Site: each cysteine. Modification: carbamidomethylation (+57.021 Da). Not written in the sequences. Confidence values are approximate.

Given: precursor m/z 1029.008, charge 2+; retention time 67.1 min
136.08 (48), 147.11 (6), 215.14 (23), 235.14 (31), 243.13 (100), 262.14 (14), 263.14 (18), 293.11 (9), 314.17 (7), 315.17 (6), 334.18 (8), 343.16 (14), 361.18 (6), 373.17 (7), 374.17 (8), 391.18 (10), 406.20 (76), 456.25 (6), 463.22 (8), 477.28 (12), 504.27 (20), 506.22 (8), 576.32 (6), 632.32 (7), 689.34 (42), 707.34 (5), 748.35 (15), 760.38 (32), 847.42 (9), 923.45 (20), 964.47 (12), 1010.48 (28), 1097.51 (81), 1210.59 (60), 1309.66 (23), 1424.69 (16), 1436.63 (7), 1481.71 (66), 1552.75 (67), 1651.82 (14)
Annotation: no ion series assigned
Potential peptides: unidentified

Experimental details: Recorded for this sample: organism: Metallosphaera javensis and Candidatus Micrarchaeota ARM-1; material: whole cells; treatment: co-culture with symbiont ARM-1. The proteins were cleaved with trypsin. Setup: Orbitrap Exploris 480, HCD.